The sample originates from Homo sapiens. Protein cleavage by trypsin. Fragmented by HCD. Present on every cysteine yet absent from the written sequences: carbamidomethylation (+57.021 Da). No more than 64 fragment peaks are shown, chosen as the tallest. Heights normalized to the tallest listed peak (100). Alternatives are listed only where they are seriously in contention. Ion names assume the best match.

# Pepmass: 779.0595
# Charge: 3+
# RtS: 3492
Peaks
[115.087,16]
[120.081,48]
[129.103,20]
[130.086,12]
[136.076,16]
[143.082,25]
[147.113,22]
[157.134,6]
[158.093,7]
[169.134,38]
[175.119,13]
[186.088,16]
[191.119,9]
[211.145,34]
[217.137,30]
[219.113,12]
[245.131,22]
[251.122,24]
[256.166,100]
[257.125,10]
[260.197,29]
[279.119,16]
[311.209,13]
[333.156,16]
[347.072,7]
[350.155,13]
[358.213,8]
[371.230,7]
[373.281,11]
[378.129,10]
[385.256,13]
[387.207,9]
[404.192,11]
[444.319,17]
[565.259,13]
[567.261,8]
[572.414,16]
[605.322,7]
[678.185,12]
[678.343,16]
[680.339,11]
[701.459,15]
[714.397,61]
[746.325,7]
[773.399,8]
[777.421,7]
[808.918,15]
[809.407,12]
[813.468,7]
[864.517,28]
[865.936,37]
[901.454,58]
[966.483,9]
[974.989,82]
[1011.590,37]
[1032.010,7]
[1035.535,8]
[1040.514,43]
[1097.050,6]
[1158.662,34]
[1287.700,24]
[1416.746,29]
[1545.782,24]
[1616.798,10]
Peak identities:
* 115.087 = a2
* 120.081 = immonium F
* 129.103 = y1-H2O
* 130.086 = y1-NH3
* 136.076 = immonium Y
* 143.082 = b2
* 147.113 = y1
* 158.093 = int AN-CO
* 186.088 = int AN
* 191.119 = int FA-CO
* 217.137 = int LM-CO
* 219.113 = int FA
* 245.131 = int LM
* 251.122 = int MF-CO
* 256.166 = b3
* 257.125 = int ANA
* 260.197 = y2
* 279.119 = int MF
* 333.156 = int FAN
* 350.155 = int MFA
* 373.281 = y3
* 387.207 = b4
* 404.192 = int FANA
* 444.319 = y4
* 572.414 = y5
* 701.459 = y6
* 773.399 = y12(2+)
* 808.918 = y13(2+)
* 864.517 = y7
* 865.936 = y14(2+)
* 901.454 = y15(2+)
* 966.483 = y16-NH3(2+)
* 974.989 = y16(2+)
* 1011.590 = y8
* 1040.514 = y17(2+)
* 1097.050 = y18(2+)
* 1158.662 = y9
* 1287.700 = y10
* 1416.746 = y11
* 1545.782 = y12
Proposed peptides:
  AALMFANAEEEFFYEKAILK 0.99
Molecular formula: C110H163N23O31S
Precursor error: -1.7 ppm
Cleavages seen: 18 of 19
Source protein: BRCA2 and CDKN1A-interacting protein (BCCIP, Q9P287)
Neutral mass: 2334.157 Da
Residues the ladder does not order: none